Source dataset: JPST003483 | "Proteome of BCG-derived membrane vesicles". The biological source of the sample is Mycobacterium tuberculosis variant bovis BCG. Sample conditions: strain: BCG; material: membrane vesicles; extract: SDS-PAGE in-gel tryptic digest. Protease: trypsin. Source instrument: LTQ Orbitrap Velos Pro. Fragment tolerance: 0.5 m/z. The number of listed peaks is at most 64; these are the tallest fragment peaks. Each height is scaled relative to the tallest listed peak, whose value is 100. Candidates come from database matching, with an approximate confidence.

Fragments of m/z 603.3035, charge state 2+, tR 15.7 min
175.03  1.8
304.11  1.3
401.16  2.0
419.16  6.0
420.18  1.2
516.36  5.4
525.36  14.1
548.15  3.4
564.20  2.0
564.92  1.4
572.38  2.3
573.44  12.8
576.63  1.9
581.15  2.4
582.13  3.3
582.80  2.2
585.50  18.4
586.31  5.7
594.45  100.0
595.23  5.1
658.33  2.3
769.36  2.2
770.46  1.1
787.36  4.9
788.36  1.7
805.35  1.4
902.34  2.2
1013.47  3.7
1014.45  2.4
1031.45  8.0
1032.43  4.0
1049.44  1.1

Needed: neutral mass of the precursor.
(m/z − 1.00728) × 2 = 1204.592 Da.

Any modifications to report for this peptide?
No, there is none to report.

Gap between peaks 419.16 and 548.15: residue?
With a residue mass of 129.04, glutamate (E) matches the gap of 128.99.

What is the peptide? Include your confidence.
FRDETRPER
Confidence: 95%

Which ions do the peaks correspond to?
594.45 -> precursor-H2O++, 1031.45 -> b8, 419.16 -> b3, 516.36 -> b8++, 1032.43 -> b8 isotope, 1013.47 -> b8-H2O, 548.15 -> b4, 658.33 -> y5, 769.36 -> y6-H2O, 175.03 -> y1, 805.35 -> b6, 420.18 -> b3 isotope, 770.46 -> y6-H2O isotope

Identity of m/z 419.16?
Peak at m/z 419.16, assigned b3: the first 3 residues (FRD), charge 1+.

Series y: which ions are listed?
y1 and y5.

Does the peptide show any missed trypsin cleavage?
1 in total, after R2.

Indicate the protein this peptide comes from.
Uncharacterized protein Rv1265 (Rv1265, P9WM49), residues 118 to 126.